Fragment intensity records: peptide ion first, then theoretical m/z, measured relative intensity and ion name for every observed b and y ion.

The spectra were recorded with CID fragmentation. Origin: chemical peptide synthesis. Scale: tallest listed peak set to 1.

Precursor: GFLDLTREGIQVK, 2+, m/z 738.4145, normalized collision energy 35
  246.181   0.13 y2
  318.181   0.05 b3
  337.198   0.01 y6++
  374.240   0.14 y3
  415.248   0.04 y7++
  433.208   0.13 b4
  465.772   0.05 y8++
  466.745   0.17 b8++
  487.324   0.07 y4
  495.256   0.04 b9++
  522.314   0.78 y9++
  544.345   0.36 y5
  546.292   0.08 b5
  551.798   0.11 b10++
  579.828   0.19 y10++
  615.828   0.23 b11++
  636.370   0.40 y11++
  647.340   0.07 b6
  665.362   0.19 b12++
  673.388   0.24 y6
  709.904   0.11 y12++
  803.441   0.34 b7
  829.489   0.24 y7
  930.537   0.42 y8
  932.484   0.46 b8
  989.505   0.23 b9
  1043.621   0.26 y9
  1102.589   0.84 b10
  1158.648   0.33 y10
  1230.648   1.00 b11
  1271.732   0.07 y11
  1329.716   0.68 b12

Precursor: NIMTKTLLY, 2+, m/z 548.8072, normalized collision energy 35
  182.081   0.30 y1
  228.134   0.28 b2
  295.165   0.27 y2
  319.200   0.01 y5++
  345.186   0.01 b6++
  359.175   0.09 b3
  401.728   0.11 b7++
  408.249   0.02 y3
  435.244   0.14 y7++
  458.270   0.30 b8++
  460.222   0.05 b4
  491.786   0.02 y8++
  509.297   0.08 y4
  588.317   0.03 b5
  637.392   0.08 y5
  689.365   0.02 b6
  738.440   0.23 y6
  802.449   0.24 b7
  869.480   1.00 y7
  915.533   0.47 b8
  982.564   0.01 y8

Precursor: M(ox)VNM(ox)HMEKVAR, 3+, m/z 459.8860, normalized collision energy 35
  173.116   0.01 y3++
  175.119   0.04 y1
  237.163   0.01 y4++
  246.156   0.03 y2
  247.111   0.05 b2
  301.685   0.02 y5++
  323.128   0.02 b5++
  345.224   0.06 y3
  361.154   0.01 b3
  367.205   0.05 y6++
  435.734   0.13 y7++
  453.169   1.00 b7++
  473.319   0.03 y4
  508.189   0.01 b4
  509.252   0.05 y8++
  517.217   0.04 b8++
  566.273   0.69 y9++
  566.751   0.69 b9++
  602.270   0.09 b10++
  602.362   0.09 y5
  615.808   0.19 y10++
  645.248   0.04 b5
  733.403   0.01 y6
  776.289   0.01 b6
  870.461   0.01 y7
  905.331   0.01 b7

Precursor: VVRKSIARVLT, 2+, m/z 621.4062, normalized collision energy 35
  199.144   0.05 b2
  233.150   0.02 y2
  280.182   0.01 y5++
  332.218   0.02 y3
  342.232   0.01 b6++
  355.245   0.24 b3
  380.240   0.01 y7++
  444.287   0.05 y8++
  455.801   0.80 b8++
  483.340   0.50 b4
  488.319   0.13 y4
  505.335   0.54 b9++
  522.338   0.20 y9++
  559.356   0.18 y5
  561.877   1.00 b10++
  672.440   0.09 y6
  683.456   0.07 b6
  754.493   0.10 b7
  759.472   0.45 y7
  887.567   0.74 y8
  910.594   0.03 b8
  1009.663   0.07 b9
  1043.668   0.02 y9
  1122.747   0.01 b10

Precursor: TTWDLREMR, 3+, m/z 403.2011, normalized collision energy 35
  153.583   0.01 y2++
  175.119   0.09 y1
  203.103   0.12 b2
  218.105   0.01 y3++
  296.155   0.01 y4++
  306.159   0.02 y2
  352.697   0.69 y5++
  387.201   0.02 b6++
  389.182   0.05 b3
  410.211   0.03 y6++
  435.202   0.01 y3
  451.722   0.01 b7++
  503.250   1.00 y7++
  504.209   0.27 b4
  517.242   0.01 b8++
  553.774   0.09 y8++
  591.303   0.01 y4
  617.293   0.01 b5
  704.387   0.01 y5
  819.414   0.01 y6
  902.437   0.01 b7

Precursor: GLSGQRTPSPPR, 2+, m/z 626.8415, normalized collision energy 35
  175.119   0.01 y1
  258.145   0.07 b3
  272.172   0.06 y2
  300.167   0.04 b6++
  315.166   0.02 b4
  369.224   0.25 y3
  399.217   0.02 b8++
  442.733   0.02 b9++
  443.225   0.03 b5
  456.257   0.06 y4
  491.259   0.05 b10++
  498.273   0.15 y9++
  541.789   1.00 y10++
  553.309   0.46 y5
  598.331   0.15 y11++
  599.326   0.28 b6
  654.357   0.31 y6
  700.374   0.11 b7
  797.426   0.05 b8
  810.458   0.02 y7
  884.458   0.38 b9
  938.517   0.01 y8
  981.511   0.03 b10
  995.538   0.02 y9
  1078.564   0.14 b11
  1082.570   0.01 y10

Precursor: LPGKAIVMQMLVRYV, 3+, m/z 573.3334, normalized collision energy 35
  211.144   0.01 b2
  219.129   0.01 y3++
  234.152   0.01 b5++
  268.166   0.01 b3
  281.150   0.08 y2
  290.694   0.01 b6++
  325.205   0.02 y5++
  340.229   0.04 b7++
  390.725   0.09 y6++
  396.261   0.08 b4
  437.251   0.28 y3
  454.755   0.15 y7++
  467.298   0.07 b5
  469.778   0.29 b9++
  520.275   0.15 y8++
  535.298   0.77 b10++
  536.319   0.82 y4
  580.382   0.01 b6
  591.841   0.21 b11++
  626.351   0.03 y10++
  641.375   0.12 b12++
  649.403   0.34 y5
  661.870   0.02 y11++
  679.450   0.11 b7
  719.425   0.62 b13++
  725.917   0.04 y12++
  754.428   0.14 y13++
  780.444   0.29 y6
  800.957   1.00 b14++
  802.954   0.23 y14++
  810.491   0.10 b8
  908.502   0.07 y7
  938.549   0.08 b9
  1069.590   0.03 b10
  1138.611   0.01 y9